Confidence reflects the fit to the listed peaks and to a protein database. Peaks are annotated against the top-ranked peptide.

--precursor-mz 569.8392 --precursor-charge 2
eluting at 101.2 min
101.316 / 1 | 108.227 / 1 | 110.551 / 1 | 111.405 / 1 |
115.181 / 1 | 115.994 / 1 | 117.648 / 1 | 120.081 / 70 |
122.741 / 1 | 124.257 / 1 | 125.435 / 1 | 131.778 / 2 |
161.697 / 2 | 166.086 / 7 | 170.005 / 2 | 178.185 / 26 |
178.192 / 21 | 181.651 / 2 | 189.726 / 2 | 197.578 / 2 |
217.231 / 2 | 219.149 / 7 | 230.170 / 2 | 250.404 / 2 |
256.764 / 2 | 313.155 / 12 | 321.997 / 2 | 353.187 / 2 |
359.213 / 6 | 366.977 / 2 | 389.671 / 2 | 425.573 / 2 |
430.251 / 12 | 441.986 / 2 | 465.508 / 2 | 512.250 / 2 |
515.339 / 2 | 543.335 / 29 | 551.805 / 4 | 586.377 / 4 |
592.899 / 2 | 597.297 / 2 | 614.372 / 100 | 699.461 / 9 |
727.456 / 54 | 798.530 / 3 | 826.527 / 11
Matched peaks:
y1 166.086
y2 313.155
b1 359.213
b2 430.251
b3 543.335
b4 614.372
b5 727.456
b6 826.527
a3 515.339
a4 586.377
a5 699.461
a6 798.530
immonium F 120.081
intact tag 230.170
Top hit: (+229.16)-EALAIVFF, 0.99
Theoretical neutral mass: 1137.6637 Da
From protein: Amine oxidase [copper-containing] 3 (AOC3, Q16853)
Protein positions: 123-130
Species: Homo sapiens
Observed mass: 1137.664 Da
Peptide ends: one end was not made by the enzyme
Order not fixed by the main ion series: none

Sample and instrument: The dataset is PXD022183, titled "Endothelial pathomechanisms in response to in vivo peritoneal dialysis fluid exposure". Origin (species): Homo sapiens. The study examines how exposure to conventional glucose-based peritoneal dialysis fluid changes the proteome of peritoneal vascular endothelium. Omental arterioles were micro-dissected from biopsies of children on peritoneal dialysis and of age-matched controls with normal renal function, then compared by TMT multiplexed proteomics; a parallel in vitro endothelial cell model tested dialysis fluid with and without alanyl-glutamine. Digestion enzyme: trypsin. Run on Q Exactive, fragmented with HCD.